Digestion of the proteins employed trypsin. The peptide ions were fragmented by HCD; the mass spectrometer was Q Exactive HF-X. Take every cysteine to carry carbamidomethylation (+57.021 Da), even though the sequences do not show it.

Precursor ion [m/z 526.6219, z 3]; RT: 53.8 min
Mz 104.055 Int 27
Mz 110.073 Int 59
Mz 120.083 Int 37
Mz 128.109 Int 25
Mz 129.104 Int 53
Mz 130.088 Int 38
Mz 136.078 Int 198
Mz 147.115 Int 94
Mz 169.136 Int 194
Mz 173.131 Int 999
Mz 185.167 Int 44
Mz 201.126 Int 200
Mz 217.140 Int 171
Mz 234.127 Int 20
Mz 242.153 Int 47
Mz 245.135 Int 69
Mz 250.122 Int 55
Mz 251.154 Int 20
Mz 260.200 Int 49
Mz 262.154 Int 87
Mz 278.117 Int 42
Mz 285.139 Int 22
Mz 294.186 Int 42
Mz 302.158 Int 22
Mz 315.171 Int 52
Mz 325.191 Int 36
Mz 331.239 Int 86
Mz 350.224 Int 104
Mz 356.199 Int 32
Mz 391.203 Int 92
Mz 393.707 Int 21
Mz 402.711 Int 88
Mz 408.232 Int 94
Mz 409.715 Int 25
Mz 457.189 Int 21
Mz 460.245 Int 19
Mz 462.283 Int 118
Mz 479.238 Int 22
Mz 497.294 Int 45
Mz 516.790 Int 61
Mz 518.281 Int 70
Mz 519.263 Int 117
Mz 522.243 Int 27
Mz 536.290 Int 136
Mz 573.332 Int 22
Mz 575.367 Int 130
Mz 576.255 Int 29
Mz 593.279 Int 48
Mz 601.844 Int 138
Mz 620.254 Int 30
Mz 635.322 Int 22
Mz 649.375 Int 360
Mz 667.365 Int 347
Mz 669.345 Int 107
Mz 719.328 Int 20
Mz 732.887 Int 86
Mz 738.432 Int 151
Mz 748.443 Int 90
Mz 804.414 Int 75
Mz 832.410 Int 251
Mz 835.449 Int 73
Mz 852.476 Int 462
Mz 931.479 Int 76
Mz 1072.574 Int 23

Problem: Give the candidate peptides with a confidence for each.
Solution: LMMGILAGRPFESR
ID confidence: 99%

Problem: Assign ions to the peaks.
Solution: y2+ at 262.154, y3+ at 391.203, y5+ at 635.322, y8++ at 460.245, y9++ at 516.790, y10++ at 573.332, y11++ at 601.844, y12++ at 667.365, y13++ at 732.887, b2+ at 245.135, a2+ at 217.140, immonium M at 104.055, immonium F at 120.083
Further peaks fit a co-eluting peptide: SLNYLMALK, charge 2, m/z 526.80; its peaks: y1+ at 147.115, b2+ at 201.126, y2+ at 260.200, b3+ at 315.171, y3+ at 331.239, y4+ at 462.283, y5+ at 575.367, y6+ at 738.432, y7+ at 852.476